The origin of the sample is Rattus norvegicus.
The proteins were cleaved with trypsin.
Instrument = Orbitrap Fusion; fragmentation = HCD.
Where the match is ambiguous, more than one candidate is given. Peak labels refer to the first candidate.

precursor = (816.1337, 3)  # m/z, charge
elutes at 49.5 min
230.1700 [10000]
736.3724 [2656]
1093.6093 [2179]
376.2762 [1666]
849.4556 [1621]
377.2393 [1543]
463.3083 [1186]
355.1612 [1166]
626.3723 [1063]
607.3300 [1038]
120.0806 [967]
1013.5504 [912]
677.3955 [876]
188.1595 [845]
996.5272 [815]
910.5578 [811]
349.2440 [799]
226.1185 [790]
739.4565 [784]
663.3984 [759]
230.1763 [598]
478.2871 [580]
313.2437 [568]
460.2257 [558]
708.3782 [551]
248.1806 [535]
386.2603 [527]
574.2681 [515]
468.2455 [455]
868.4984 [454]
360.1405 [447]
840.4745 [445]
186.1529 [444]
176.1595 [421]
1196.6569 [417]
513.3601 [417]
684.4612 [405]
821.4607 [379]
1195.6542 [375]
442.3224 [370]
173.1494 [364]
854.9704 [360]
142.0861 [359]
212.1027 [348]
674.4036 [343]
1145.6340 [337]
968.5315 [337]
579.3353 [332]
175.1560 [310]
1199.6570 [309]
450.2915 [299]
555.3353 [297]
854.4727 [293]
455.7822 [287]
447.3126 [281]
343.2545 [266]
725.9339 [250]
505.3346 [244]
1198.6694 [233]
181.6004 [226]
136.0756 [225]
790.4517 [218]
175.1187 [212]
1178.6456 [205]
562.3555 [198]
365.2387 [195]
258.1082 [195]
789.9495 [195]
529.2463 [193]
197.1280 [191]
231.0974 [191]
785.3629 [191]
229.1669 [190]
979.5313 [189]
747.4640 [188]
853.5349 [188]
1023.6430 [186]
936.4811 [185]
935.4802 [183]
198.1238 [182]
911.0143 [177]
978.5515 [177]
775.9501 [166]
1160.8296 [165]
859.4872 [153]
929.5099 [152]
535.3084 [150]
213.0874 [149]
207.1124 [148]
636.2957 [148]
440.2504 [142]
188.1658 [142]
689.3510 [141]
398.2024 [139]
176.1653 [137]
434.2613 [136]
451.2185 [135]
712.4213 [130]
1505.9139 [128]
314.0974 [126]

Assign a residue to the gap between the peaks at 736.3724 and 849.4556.
A gap of 113.0832 fits leucine or isoleucine (L/I), residue mass 113.0841.

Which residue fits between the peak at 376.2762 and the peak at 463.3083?
Gap of 87.0321 observed, consistent with residue mass 87.0320 for serine (S).

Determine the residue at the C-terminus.
Lysine, i.e. K.

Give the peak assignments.
376.2762 = y1+ +K[TMT6plex] | 463.3083 = y2+ +S | 626.3723 = y3+ +Y | 739.4565 = y4+ +L | 868.4984 = y5+ +E | 1093.6093 = y7+ +PQ | 377.2393 = b1+ +[TMT6plex]-F | 478.2871 = b2+ +T | 607.3300 = b3+ +E | 736.3724 = b4+ +E | 849.4556 = b5+ +L | 996.5272 = b6+ +F | 677.3955 = b7++ +K[TMT6plex] | 789.9495 = b9++ +PQ | 854.4727 = b10++ +E | 911.0143 = b11++ +L | 978.5515 = y6-H2O+ | 979.5313 = y6-NH3+ | 349.2440 = a1+ | 450.2915 = a2+ | 579.3353 = a3+ | 708.3782 = a4+ | 821.4607 = a5+ | 968.5315 = a6+ | 355.1612 = int. PQE | 360.1405 = int. TEE | 468.2455 = int. PQEL | 712.4213 = int. K[TMT6plex]PQE | 747.4640 = int. ELFK[TMT6plex] | 120.0806 = immonium F | 136.0756 = immonium Y | 230.1700 = tag ion | 790.4517 = b9++ isotope | 854.9704 = b10++ isotope

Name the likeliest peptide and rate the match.
[TMT6plex]-FTEELFK[TMT6plex]PQELYSK[TMT6plex], firm, 99%

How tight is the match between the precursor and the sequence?
Expected m/z 816.1327; deviation +1.2 ppm.

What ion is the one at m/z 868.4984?
m/z 868.4984 is due to y5+, that is, the last 5 residues (ELYSK), charge 1+.